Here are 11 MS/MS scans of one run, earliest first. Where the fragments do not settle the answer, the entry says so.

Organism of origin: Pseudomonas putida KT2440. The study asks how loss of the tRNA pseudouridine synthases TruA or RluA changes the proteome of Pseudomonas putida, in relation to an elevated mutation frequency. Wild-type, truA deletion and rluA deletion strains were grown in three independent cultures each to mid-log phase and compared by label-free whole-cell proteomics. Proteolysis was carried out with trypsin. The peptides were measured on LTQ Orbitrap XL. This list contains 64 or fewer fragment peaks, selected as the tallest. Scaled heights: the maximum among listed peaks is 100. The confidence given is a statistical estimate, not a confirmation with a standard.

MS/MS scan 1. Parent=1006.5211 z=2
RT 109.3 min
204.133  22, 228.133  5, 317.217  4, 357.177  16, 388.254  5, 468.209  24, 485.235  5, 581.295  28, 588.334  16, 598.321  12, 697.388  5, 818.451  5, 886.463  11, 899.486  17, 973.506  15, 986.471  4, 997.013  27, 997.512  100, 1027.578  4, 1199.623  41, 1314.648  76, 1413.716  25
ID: QVEQLVN[Deamidated]GDKPVDAEALGK at M+1 (probable)
Formula: C86H143N23O32
Theoretical neutral mass: 2010.0269 Da
Species: Pseudomonas putida
Labelled peaks: 997.512 precursor-NH3^2; 1314.648 y13; 1199.623 y12; 581.295 b5-NH3; 997.013 precursor-H2O^2; 1413.716 y14; 468.209 b4-NH3; 204.133 y2; 899.486 y9; 588.334 y6; 357.177 b3; 598.321 b5; 388.254 y4; 697.388 b6; 485.235 b4; 228.133 b2; 1027.578 y10; 317.217 y3

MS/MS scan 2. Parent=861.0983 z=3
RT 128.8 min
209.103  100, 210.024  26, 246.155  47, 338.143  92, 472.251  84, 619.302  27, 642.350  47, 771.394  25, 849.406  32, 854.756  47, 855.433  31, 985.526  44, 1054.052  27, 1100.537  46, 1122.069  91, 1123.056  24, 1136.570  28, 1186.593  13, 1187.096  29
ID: AHEHGVQALALTDHDTLEGLPEAR at M+1 (probable)
Formula: C110H174N34O38
Theoretical neutral mass: 2579.2728 Da
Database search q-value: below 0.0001
Species: Pseudomonas putida
Labelled peaks: 209.103 b2; 338.143 b3; 1122.069 y21^2; 472.251 y4; 854.756 precursor-H2O^3; 246.155 y2; 642.350 y6; 1100.537 y10; 985.526 y9; 1187.096 y22^2 13C; 619.302 y11^2; 771.394 y7; 1186.593 y22^2

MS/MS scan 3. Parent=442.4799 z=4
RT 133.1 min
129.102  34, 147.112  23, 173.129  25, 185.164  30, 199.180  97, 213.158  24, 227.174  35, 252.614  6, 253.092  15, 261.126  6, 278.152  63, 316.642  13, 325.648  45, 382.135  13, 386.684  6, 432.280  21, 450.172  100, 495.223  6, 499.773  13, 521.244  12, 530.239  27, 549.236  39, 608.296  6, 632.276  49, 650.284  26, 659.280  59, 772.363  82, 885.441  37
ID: ESHNVTVLLIEHDMK at M+2 (secure)
Formula: C76H125N21O25S
Theoretical neutral mass: 1763.8876 Da
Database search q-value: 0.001
Species: Pseudomonas putida
Labelled peaks: 450.172 b4-H2O; 199.180 int LL-CO; 772.363 y6; 278.152 y2; 659.280 y5; 325.648 b6-H2O^2; 549.236 b5-H2O; 885.441 y7; 227.174 int LL; 129.102 y1-H2O; 185.164 int VL-CO; 530.239 y4; 650.284 b6-H2O; 213.158 int VL; 147.112 y1; 253.092 int HD; 382.135 int EHD; 499.773 y8^2; 261.126 y2-NH3; 386.684 y6^2

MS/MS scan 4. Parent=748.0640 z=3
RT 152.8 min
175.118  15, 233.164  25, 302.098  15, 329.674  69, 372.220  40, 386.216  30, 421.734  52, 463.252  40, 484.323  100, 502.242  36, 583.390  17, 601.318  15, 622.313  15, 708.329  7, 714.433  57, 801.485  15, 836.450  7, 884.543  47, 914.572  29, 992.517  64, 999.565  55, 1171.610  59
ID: HGAVHVGIATQGDN[Deamidated]GLMVPVLR (secure)
Formula: C97H160N30O29S
Theoretical neutral mass: 2241.1688 Da
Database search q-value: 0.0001
Labelled peaks: 484.323 y4; 329.674 b7^2; 1171.610 y11; 714.433 y6; 999.565 y9; 421.734 b9^2; 884.543 y8; 463.252 b10-H2O^2; 386.216 b8^2; 583.390 y5; 601.318 b6; 175.118 y1; 622.313 b13^2; 708.329 b15^2

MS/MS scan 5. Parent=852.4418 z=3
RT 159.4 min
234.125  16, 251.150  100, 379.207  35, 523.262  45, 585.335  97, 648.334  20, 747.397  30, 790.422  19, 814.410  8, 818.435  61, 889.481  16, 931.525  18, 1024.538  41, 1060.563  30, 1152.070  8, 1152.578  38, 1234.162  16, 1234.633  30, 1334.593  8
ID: LHQLSIGAIASKDFEENDPELAR at M+2 (uncertain); alternatively TTANLSSHVLPDEKEIAVAVESSR at M+2 (outside chance)
Labelled peaks for the leading candidate: 251.150 b2; 585.335 y5; 1152.578 y21^2 13C; 379.207 b3; 814.410 y7; 1334.593 y11; 1152.070 y21^2

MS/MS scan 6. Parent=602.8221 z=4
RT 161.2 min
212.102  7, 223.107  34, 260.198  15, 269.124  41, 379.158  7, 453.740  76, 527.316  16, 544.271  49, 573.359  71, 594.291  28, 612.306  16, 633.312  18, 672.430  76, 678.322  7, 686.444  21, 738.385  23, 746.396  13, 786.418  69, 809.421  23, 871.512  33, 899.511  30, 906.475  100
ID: KQATDPGHVSTTMPGNIVDVLVK at M+1 (outside chance); alternatively KQASEPGHISTSMPGNIVDVLVK at M+1 (outside chance)
Labelled peaks for the leading candidate: 672.430 y6; 573.359 y5; 544.271 b5; 269.124 int PGN; 527.316 y10^2; 612.306 b12^2

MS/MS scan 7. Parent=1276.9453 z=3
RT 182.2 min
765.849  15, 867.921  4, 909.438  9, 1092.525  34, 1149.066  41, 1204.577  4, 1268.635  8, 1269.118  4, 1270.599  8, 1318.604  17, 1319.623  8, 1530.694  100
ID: AAETASGYIQHHLQNLTYGQLPDGSWGFAHSAAEAK at M+2 (uncertain)
Labelled peaks: 1530.694 y15; 1149.066 b21^2; 1092.525 b20^2; 1318.604 y13; 765.849 y15^2; 1270.599 precursor-NH3^3; 867.921 b16^2

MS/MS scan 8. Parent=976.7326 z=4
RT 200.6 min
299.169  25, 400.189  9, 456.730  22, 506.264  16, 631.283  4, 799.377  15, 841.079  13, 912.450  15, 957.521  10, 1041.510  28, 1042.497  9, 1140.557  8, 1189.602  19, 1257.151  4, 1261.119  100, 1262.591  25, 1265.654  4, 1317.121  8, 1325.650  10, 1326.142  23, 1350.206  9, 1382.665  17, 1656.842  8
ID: QWTTNPAIVEIEPENVASETVEQHVYAVAGSDKYK at M+1 (uncertain)
Labelled peaks: 1261.119 y23^2; 1041.510 y19^2; 299.169 int AVAG; 1326.142 y24^2 13C; 912.450 b8; 799.377 b7; 841.079 y23^3; 1325.650 y24^2; 1140.557 b10; 1317.121 y24-NH3^2; 631.283 b5

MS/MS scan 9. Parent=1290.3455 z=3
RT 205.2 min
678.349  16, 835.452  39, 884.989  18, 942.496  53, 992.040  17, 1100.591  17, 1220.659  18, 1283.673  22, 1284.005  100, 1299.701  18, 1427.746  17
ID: RATSYVPGSIASITHKVDVN[Deamidated]TLEQGAASALQLNEIGR at M+1 (outside chance); alternatively RATSYVPGSIASITHKVDVNTLEQGAASALQLNEIGR at M+2 (outside chance); alternatively RATSYVPGSIASITHKVDVNTLEQ[Deamidated]GAASALQLNEIGR at M+1 (outside chance)
Labelled peaks for the leading candidate: 1284.005 precursor-H2O^3; 942.496 b18^2; 835.452 b16^2; 1299.701 y13; 884.989 b17^2; 1427.746 y14; 992.040 b19^2; 1100.591 y10; 678.349 b6

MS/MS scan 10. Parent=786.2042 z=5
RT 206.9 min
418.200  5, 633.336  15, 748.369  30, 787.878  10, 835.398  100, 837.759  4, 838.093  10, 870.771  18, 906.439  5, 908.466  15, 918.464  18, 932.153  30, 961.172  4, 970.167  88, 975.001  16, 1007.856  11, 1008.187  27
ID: KGSGVVTAADIQLDHDVEIVNPDHVIANLASN[Deamidated]GALNMK (probable)
Formula: C168H276N48O58S
Theoretical neutral mass: 3925.9844 Da
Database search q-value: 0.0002
Species: Pseudomonas putida
Labelled peaks: 835.398 y8; 970.167 b28^3; 932.153 b27^3; 748.369 y7; 1008.187 b29^3 13C; 870.771 b25^3; 918.464 b18^2; 975.001 b19^2; 633.336 y6; 908.466 b26^3; 1007.856 b29^3; 838.093 b24^3 13C; 418.200 y8^2; 906.439 y9; 837.759 b24^3

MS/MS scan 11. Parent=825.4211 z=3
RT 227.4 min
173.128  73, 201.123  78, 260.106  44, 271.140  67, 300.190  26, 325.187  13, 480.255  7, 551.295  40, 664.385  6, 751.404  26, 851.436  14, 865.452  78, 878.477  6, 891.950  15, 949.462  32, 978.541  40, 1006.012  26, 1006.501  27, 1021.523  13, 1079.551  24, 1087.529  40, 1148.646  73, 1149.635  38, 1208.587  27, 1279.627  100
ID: SLVYLDGTELDFVKEGLNEGFK at M+1 (probable)
Formula: C113H173N25O37
Theoretical neutral mass: 2472.2424 Da
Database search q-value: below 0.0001
Species: Pseudomonas putida
Labelled peaks: 201.123 b2; 173.128 a2; 1087.529 y19^2; 949.462 y17^2; 300.190 b3; 1006.012 y18^2; 891.950 y16^2; 1021.523 y9; 480.255 y4